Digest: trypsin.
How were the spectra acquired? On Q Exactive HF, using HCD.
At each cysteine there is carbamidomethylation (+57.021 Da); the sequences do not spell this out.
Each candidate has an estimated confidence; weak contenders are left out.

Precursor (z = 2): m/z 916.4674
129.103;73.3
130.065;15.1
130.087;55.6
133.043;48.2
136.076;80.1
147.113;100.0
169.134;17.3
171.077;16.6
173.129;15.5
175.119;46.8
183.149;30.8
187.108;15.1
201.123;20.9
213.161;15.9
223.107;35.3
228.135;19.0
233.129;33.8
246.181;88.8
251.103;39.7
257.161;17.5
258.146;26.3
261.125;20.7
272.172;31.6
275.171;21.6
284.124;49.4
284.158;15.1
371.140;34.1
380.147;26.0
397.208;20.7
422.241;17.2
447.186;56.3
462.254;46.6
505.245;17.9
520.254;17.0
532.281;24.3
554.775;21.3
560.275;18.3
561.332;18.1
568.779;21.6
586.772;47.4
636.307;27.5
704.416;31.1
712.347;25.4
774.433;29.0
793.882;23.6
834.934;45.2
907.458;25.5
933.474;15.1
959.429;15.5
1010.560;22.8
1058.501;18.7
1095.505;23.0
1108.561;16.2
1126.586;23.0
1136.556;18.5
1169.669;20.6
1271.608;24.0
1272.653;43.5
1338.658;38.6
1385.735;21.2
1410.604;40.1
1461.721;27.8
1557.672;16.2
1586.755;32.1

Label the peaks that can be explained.
y_1: 147.113
y_2: 246.181
y_4: 462.254
y_5: 561.332
y_7: 774.433
y_9: 1010.560
y_11: 1272.653
y_12: 1385.735
y_15++: 834.934
b_2: 261.125
b_4: 447.186
b_5: 560.275
b_8: 959.429
b_9: 1058.501
b_10++: 586.772
b_11: 1271.608
b_11++: 636.307
b_14: 1586.755
b_14++: 793.882
y_1-H2O: 129.103
y_1-NH3: 130.087
y_10-NH3: 1108.561
y_10-NH3++: 554.775
a_2: 233.129
a_5: 532.281
precursor-H2O++: 907.458
internal VT-CO: 173.129
internal VT: 201.123
internal PGE: 284.124
internal PGEI: 397.208
immonium Y: 136.076

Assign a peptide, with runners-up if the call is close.
YPGEIFDHVNVVTDVK, probability 99%

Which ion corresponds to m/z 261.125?
The ion at m/z 261.125 is b_2, corresponding to the first 2 residues (YP), charge 1+.